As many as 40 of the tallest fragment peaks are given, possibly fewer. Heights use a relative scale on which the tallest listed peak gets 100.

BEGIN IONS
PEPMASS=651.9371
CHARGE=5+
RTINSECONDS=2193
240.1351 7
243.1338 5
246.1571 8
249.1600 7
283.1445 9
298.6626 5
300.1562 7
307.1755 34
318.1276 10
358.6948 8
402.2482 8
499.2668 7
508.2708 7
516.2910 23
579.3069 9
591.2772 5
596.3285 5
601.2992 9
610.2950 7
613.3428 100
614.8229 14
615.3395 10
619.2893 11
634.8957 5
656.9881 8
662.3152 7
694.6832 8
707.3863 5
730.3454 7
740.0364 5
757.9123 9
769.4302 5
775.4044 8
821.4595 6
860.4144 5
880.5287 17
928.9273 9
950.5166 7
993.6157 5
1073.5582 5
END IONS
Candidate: ERSIDEM[+15.9949]KDADELIGHILYLEGVPNVQR
Reliability: 90%
PTMs: oxidation on M7 | Formula: C140H227N39O48S | Explained intensity: 57% | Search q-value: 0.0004 | Order taken from the database: E1-D5, M7-H16, Y19-E21, G22-V23, V26-R28
Ion assignments: 402.2482 -> y3+ | 516.2910 -> y4+ | 613.3428 -> y5+ | 307.1755 -> y5++ | 769.4302 -> y7+ | 601.2992 -> b5+ | 730.3454 -> b6+ | 619.2893 -> b16+++ | 656.9881 -> b17+++ | 694.6832 -> b18+++ | 499.2668 -> y4-NH3+ | 298.6626 -> y5-NH3++ | 579.3069 -> y10-NH3++ | 243.1338 -> internal-EL | 300.1562 -> internal-LEG

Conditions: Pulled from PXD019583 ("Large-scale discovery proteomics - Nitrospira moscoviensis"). Species sampled: Nitrospira moscoviensis. The sample: strain: M-1; genome: NZ_CP011801.1; material: cells; medium: NOB mineral salts medium with nitrite; setting: membrane bioreactor, steady state; extract: membrane protein fraction (DDM solubilised). The peptides result from digestion with trypsin. Which instrument? Q Exactive.